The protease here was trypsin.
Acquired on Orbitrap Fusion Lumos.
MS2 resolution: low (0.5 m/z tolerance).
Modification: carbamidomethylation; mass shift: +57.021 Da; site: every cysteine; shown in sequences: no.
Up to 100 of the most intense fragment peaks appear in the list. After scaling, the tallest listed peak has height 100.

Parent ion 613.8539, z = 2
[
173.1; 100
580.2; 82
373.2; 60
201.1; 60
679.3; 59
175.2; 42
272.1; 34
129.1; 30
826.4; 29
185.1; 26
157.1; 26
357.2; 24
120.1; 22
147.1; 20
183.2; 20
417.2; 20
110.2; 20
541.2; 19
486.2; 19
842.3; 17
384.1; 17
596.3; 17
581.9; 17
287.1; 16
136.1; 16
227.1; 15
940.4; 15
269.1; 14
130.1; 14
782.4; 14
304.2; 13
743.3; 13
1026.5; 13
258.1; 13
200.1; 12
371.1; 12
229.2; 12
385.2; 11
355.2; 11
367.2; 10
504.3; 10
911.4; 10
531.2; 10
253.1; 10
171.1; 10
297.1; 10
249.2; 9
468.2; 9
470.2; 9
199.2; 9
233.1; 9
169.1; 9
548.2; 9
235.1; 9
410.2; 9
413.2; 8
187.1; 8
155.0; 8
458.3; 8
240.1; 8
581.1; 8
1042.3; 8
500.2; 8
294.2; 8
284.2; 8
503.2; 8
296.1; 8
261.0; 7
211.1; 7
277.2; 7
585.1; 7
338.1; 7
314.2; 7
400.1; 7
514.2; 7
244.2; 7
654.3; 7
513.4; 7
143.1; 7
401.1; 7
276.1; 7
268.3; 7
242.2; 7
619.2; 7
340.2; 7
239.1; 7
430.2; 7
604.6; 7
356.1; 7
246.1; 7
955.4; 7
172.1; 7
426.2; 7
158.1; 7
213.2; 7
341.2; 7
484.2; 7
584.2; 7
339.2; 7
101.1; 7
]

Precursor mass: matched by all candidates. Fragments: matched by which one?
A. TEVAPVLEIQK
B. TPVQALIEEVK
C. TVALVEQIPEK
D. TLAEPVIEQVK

Candidate C.

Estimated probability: 99%
Interpreted peaks:
129.1: y1-H2O
147.1: y1
173.1: a2
201.1: b2
244.2: a3
258.1: y2-H2O
272.1: b3
276.1: y2
355.2: y3-H2O
357.2: a4
367.2: b4-H2O
373.2: y3
385.2: b4
484.2: b5
486.2: y4
743.3: y6
842.3: y7
1026.5: y9